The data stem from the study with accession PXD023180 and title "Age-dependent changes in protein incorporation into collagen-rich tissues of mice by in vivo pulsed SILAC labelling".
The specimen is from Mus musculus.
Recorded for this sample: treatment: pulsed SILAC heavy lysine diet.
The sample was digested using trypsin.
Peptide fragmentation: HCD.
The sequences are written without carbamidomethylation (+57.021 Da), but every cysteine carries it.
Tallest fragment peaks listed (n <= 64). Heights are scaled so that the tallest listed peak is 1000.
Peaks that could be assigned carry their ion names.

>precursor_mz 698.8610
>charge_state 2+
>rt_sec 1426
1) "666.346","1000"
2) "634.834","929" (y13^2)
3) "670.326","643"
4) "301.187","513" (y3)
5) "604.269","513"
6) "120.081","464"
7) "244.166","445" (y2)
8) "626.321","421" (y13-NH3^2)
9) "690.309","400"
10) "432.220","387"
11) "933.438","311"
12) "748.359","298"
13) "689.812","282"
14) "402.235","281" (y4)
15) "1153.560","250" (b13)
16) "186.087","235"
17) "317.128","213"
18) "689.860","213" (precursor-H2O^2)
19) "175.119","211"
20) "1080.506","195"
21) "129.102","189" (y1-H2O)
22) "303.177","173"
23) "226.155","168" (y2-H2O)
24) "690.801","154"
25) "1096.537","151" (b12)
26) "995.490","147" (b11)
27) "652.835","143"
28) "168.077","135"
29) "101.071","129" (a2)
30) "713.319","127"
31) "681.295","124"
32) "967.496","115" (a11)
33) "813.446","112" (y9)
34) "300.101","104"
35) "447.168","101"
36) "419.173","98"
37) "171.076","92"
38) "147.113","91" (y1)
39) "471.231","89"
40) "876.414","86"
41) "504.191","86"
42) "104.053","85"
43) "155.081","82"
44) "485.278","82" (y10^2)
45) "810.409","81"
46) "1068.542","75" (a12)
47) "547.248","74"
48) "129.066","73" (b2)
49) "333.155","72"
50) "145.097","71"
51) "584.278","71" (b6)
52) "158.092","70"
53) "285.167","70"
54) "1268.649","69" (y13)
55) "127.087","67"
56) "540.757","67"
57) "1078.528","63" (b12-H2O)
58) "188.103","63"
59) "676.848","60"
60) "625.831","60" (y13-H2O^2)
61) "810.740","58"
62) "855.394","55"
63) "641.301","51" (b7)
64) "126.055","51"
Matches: {"GAP[+15.9949]GERGPSGLTGPK": "70%", "other": "30%"}